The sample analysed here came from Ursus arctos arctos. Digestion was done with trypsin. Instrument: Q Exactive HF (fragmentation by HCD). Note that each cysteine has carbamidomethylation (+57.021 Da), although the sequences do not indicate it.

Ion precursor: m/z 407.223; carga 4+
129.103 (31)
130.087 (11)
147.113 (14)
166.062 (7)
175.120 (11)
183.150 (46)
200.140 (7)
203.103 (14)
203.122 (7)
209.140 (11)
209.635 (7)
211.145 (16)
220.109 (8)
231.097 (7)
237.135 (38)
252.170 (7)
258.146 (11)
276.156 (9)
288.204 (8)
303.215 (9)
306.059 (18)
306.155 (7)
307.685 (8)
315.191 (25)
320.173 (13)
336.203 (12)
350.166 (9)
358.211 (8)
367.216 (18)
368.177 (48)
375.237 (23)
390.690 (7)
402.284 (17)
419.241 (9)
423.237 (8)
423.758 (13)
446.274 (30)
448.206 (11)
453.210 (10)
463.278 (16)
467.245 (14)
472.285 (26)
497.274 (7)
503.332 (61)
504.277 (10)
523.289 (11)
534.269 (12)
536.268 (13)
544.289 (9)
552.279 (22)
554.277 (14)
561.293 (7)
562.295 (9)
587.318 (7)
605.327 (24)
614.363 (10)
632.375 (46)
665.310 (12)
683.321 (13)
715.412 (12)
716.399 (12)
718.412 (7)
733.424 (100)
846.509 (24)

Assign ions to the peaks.
y1 147.113; y2 303.215; y3 402.284; y4 503.332; y4²⁺ 252.170; y5 632.375; y6 733.424; y6²⁺ 367.216; y7 846.509; y7²⁺ 423.758; y8²⁺ 472.285; y8³⁺ 315.191; y9³⁺ 358.211; b3 368.177; b4 467.245; b5 554.277; b6 683.321; b7²⁺ 390.690; y1-H2O 129.103; y1-NH3 130.087; y5-H2O 614.363; y5-H2O²⁺ 307.685; y6-H2O 715.412; y6-NH3 716.399; y8-H2O²⁺ 463.278; b3-H2O 350.166; b5-H2O 536.268; b6-H2O 665.310; a2 203.122; PL-CO internal 183.150; TE-CO internal 203.103; VH-CO internal 209.140; PL internal 211.145; TE internal 231.097; VH internal 237.135; VHV internal 336.203; VHVS internal 423.237; HVSE internal 453.210

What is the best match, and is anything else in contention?
MVHVSEPLTETVRK (prob. 99%)

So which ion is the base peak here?
m/z 733.424, ion y6, the last 6 residues (TETVRK), charge 1+.

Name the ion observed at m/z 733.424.
The identity of the m/z 733.424 peak is y6: the last 6 residues (TETVRK), charge 1+.